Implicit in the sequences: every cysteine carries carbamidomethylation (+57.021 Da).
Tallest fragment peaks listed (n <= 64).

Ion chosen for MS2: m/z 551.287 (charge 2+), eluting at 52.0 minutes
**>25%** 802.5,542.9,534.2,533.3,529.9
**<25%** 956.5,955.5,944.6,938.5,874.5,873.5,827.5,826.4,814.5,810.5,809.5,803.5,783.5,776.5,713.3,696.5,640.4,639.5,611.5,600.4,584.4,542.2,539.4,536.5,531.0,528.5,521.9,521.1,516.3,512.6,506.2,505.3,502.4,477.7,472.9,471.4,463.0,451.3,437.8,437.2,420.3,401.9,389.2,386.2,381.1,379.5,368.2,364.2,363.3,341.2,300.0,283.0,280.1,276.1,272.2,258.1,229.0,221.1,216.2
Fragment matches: 229.0 is b2 | 258.1 is y2-H2O | 272.2 is a3 | 276.1 is y2 | 300.0 is b3 | 389.2 is y3 | 472.9 is y8^2+ | 502.4 is y4 | 542.2 is parent-H2O^2+ | 600.4 is b5 | 639.5 is y5 | 640.4 is y5 iso1 | 713.3 is b6 | 802.5 is y6 | 803.5 is y6 iso1 | 809.5 is b7-NH3 | 810.5 is b7-NH3 iso1 | 826.4 is b7 | 827.5 is b7 iso1 | 873.5 is y7 | 874.5 is y7 iso1 | 938.5 is b8-NH3 | 944.6 is y8 | 955.5 is b8 | 956.5 is b8 iso1
Interpretation: (carb)-NAAYHIIEK
Reliability: fair, 80%
Neutral mass: 1100.559 Da

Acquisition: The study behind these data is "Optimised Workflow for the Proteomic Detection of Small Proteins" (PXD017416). Biological source: Bacillus subtilis subsp. subtilis str. 168. Sample conditions: strain: 168 trp+; material: cells; extract: Lys-C digest; method: LTQ Orbitrap Elite, CID. MS/MS fragmentation: CID. Fragment masses are of low resolution, good to about 0.5 m/z.